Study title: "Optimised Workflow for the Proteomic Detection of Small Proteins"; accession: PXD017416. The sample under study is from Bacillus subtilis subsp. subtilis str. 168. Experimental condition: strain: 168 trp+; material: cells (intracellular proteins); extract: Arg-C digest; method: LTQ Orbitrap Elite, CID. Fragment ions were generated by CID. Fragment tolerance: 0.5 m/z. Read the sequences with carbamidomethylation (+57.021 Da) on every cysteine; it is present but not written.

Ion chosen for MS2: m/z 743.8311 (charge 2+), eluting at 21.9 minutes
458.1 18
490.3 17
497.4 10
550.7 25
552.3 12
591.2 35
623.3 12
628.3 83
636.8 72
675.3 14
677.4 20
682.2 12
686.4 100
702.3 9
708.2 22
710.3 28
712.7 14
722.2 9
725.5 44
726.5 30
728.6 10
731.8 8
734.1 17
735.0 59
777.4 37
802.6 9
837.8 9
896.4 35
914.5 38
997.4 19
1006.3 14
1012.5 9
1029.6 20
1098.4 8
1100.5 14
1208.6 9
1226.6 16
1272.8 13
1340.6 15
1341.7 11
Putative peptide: DVGDADHWTTQNK
Probability: 99%
Next best: n/a
Mods: none; Chemical formula: C62H91N19O24; Calculated mass: 1485.6484 Da; Matched intensity: 60%; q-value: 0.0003; From protein: tRNA nuclease WapA (wapA, Q07833); Protein's organism: Bacillus subtilis; Measured neutral mass: 1485.648 Da; Specificity: one end was not made by the enzyme; Order not fixed by the main ion series: G3-D4
Peak identities: 490.3 y4; 591.2 y5; 777.4 y6; 914.5 y7; 1029.6 y8; 1100.5 y9; 550.7 y9^2; 636.8 y11^2; 686.4 y12^2; 710.3 b7; 896.4 b8; 997.4 b9; 1098.4 b10; 1226.6 b11; 1340.6 b12; 1208.6 b11-H2O; 458.1 b5 or y7^2; 735.0 prec-H2O^2; 1341.7 b12+i